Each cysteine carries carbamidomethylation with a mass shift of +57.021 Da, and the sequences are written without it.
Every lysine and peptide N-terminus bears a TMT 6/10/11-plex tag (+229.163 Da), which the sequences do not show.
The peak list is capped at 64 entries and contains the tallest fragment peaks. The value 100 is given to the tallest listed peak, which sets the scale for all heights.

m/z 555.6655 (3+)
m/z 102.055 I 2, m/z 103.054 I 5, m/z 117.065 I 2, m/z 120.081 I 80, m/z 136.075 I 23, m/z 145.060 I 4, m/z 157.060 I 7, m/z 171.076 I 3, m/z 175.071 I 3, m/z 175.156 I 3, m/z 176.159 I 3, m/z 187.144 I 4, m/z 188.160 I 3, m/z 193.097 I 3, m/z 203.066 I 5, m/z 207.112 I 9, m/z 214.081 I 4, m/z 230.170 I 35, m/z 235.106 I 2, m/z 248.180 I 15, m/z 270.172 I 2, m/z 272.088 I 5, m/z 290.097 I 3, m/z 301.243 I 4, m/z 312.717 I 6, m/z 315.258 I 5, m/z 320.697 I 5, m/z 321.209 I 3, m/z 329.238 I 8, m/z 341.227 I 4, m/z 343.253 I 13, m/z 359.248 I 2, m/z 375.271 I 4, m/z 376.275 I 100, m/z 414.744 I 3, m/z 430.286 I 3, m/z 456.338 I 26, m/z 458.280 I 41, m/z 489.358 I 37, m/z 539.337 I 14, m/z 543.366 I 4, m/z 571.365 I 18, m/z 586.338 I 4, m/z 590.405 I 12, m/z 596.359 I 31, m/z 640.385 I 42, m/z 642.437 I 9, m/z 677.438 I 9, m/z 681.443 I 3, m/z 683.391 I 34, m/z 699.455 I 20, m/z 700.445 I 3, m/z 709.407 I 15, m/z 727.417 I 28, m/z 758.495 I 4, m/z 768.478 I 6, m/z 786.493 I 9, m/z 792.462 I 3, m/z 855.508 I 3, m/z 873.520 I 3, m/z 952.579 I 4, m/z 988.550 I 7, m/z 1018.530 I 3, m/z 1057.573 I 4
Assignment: LLVSGSSDSTLK
Certainty: firm, 99%
Elemental formula: C67[13C]8H131N15[15N]2O24
Monoisotopic mass: 1663.9762 Da
Explained intensity: 41%
Bond coverage: 10 of 11
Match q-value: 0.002
Source protein: Notchless protein homolog 1 (NLE1, A0A8V1AF68)
Organism: Gallus gallus
Stretches of unproven order: V3-S4
What each peak is:
m/z 102.055 I 2 ?, m/z 103.054 I 5 ?, m/z 117.065 I 2 ?, m/z 120.081 I 80 ?, m/z 136.075 I 23 ?, m/z 145.060 I 4 ?, m/z 157.060 I 7 ?, m/z 171.076 I 3 ?, m/z 175.071 I 3 ?, m/z 175.156 I 3 ?, m/z 176.159 I 3 ?, m/z 187.144 I 4 ?, m/z 188.160 I 3 ?, m/z 193.097 I 3 ?, m/z 203.066 I 5 ?, m/z 207.112 I 9 ?, m/z 214.081 I 4 ?, m/z 230.170 I 35 tag ion, m/z 235.106 I 2 ?, m/z 248.180 I 15 ?, m/z 270.172 I 2 ?, m/z 272.088 I 5 int(SSD-18), m/z 290.097 I 3 int(SSD), m/z 301.243 I 4 ?, m/z 312.717 I 6 ?, m/z 315.258 I 5 a1, m/z 320.697 I 5 ?, m/z 321.209 I 3 ?, m/z 329.238 I 8 ?, m/z 341.227 I 4 ?, m/z 343.253 I 13 b1, m/z 359.248 I 2 y1-17, m/z 375.271 I 4 ?, m/z 376.275 I 100 y1, m/z 414.744 I 3 ?, m/z 430.286 I 3 ?, m/z 456.338 I 26 b2, m/z 458.280 I 41 ?, m/z 489.358 I 37 y2, m/z 539.337 I 14 ?, m/z 543.366 I 4 ?, m/z 571.365 I 18 ?, m/z 586.338 I 4 ?, m/z 590.405 I 12 y3, m/z 596.359 I 31 ?, m/z 640.385 I 42 ?, m/z 642.437 I 9 b4, m/z 677.438 I 9 y4, m/z 681.443 I 3 b5-18, m/z 683.391 I 34 ?, m/z 699.455 I 20 b5, m/z 700.445 I 3 ?, m/z 709.407 I 15 ?, m/z 727.417 I 28 ?, m/z 758.495 I 4 a6, m/z 768.478 I 6 b6-18, m/z 786.493 I 9 b6, m/z 792.462 I 3 y5, m/z 855.508 I 3 b7-18, m/z 873.520 I 3 b7, m/z 952.579 I 4 ?, m/z 988.550 I 7 b8, m/z 1018.530 I 3 ?, m/z 1057.573 I 4 b9-18

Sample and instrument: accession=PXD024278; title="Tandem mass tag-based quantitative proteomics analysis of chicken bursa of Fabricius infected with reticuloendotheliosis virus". Source organism: Gallus gallus. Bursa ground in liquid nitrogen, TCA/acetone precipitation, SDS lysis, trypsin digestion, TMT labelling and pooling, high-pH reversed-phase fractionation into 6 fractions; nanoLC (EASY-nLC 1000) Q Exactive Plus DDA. Recorded for this sample: strain: specific-pathogen-free chicken; material: bursa of Fabricius; fraction: 8. Protease: trypsin. Fragment spectra were generated by HCD and measured on Q Exactive Plus.